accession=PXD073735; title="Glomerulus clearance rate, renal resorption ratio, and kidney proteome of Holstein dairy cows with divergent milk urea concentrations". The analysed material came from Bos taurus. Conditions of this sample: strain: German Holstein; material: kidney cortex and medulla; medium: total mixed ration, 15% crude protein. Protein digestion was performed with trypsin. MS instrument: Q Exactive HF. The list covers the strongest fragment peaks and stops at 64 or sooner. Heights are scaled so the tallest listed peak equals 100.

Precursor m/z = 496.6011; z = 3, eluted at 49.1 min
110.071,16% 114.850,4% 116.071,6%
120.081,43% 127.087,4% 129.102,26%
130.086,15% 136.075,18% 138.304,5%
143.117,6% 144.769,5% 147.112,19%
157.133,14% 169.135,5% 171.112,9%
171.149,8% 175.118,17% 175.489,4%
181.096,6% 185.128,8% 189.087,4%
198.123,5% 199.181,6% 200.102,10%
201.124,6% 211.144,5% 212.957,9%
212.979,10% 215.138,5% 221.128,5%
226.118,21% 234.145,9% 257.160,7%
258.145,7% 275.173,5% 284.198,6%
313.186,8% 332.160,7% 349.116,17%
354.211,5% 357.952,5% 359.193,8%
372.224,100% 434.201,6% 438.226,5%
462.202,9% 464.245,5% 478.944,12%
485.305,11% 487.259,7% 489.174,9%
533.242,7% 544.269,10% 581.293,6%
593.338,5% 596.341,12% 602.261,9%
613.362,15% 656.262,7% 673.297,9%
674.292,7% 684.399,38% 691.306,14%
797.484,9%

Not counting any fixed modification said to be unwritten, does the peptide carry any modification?
Yes. Modification list: oxidation on M3.

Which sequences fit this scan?
SNM[Oxidation]IASALAQIPQK
Estimated probability: 99%

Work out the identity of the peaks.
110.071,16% [?] 114.850,4% [?] 116.071,6% [?]
120.081,43% [?] 127.087,4% [?] 129.102,26% [y1-H2O]
130.086,15% [y1-NH3] 136.075,18% [?] 138.304,5% [?]
143.117,6% [?] 144.769,5% [?] 147.112,19% [y1]
157.133,14% [internal-IA-CO] 169.135,5% [?] 171.112,9% [?]
171.149,8% [?] 175.118,17% [?] 175.489,4% [?]
181.096,6% [?] 185.128,8% [internal-IA] 189.087,4% [?]
198.123,5% [internal-PQ-CO] 199.181,6% [?] 200.102,10% [internal-AQ]
201.124,6% [?] 211.144,5% [internal-IP] 212.957,9% [?]
212.979,10% [?] 215.138,5% [?] 221.128,5% [?]
226.118,21% [internal-PQ] 234.145,9% [?] 257.160,7% [y2-H2O]
258.145,7% [y2-NH3] 275.173,5% [y2] 284.198,6% [?]
313.186,8% [internal-LAQ] 332.160,7% [internal-M[Oxidation]IA] 349.116,17% [b3]
354.211,5% [y3-H2O] 357.952,5% [?] 359.193,8% [?]
372.224,100% [y3] 434.201,6% [?] 438.226,5% [?]
462.202,9% [b4] 464.245,5% [?] 478.944,12% [?]
485.305,11% [y4] 487.259,7% [?] 489.174,9% [?]
533.242,7% [b5] 544.269,10% [?] 581.293,6% [?]
593.338,5% [?] 596.341,12% [y5-NH3] 602.261,9% [b6-H2O]
613.362,15% [y5] 656.262,7% [?] 673.297,9% [b7-H2O]
674.292,7% [b7-NH3] 684.399,38% [y6] 691.306,14% [b7]
797.484,9% [y7]